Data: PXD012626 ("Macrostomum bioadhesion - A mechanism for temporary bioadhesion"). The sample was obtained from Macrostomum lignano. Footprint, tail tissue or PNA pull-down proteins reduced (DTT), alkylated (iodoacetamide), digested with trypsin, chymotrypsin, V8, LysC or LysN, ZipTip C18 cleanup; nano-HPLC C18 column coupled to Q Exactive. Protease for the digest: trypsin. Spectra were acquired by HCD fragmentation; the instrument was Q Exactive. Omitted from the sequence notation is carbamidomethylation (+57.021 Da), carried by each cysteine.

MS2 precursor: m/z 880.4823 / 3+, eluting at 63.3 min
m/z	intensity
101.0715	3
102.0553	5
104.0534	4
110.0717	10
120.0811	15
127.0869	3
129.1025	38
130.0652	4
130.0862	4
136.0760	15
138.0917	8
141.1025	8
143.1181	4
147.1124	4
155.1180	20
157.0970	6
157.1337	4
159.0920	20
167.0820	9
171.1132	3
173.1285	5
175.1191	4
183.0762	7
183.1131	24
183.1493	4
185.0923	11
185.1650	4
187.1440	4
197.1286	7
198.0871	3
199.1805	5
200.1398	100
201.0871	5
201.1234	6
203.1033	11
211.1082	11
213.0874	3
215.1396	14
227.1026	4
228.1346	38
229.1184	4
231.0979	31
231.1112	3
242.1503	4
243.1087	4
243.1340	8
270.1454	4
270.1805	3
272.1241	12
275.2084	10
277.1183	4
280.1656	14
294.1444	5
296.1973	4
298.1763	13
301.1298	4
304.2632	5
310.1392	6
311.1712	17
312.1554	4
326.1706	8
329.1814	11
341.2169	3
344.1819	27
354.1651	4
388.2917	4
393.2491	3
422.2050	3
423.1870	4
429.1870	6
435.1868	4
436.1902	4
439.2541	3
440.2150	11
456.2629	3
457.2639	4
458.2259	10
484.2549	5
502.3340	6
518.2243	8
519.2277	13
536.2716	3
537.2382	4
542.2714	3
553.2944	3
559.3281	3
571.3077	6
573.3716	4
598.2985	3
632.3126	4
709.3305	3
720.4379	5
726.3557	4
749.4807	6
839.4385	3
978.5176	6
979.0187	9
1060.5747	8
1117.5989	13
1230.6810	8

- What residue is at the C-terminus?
  K (lysine).

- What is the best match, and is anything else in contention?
  NLTELLPSIWNQLGPENFANLKK, 0.90

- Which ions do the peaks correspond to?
  Imm-Q 101.0715
Imm-E 102.0553
Imm-F 120.0811
y1-H2O 129.1025
y1-NH3 130.0862
y1 147.1124
Imm-W 159.0920
a2 200.1398
b2-NH3 211.1082
b2 228.1346
y2 275.2084
internal LPS-H2O 280.1656
internal LPS 298.1763
b3-H2O 311.1712
b3-NH3 312.1554
internal LTE-H2O 326.1706
b3 329.1814
internal LTE 344.1819
y3 388.2917
internal WNQ 429.1870
b4-H2O 440.2150
internal LTEL 457.2639
b4 458.2259
internal PSIW 484.2549
y4 502.3340
internal IWNQ 542.2714
b5-H2O 553.2944
b5 571.3077
y5 573.3716
internal PSIWN 598.2985
y6 720.4379
internal PSIWNQ 726.3557
y17++ 978.5176
y17++ M+1 979.0187
y9 1060.5747
y10 1117.5989
y11 1230.6810

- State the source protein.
  Transcription factor BTF3 (BOX15_Mlig006052g2, A0A267EHA7), residues 103 to 125; it is shared, with other genes numbering 2.

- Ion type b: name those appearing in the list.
  b2, b3, b4 and b5.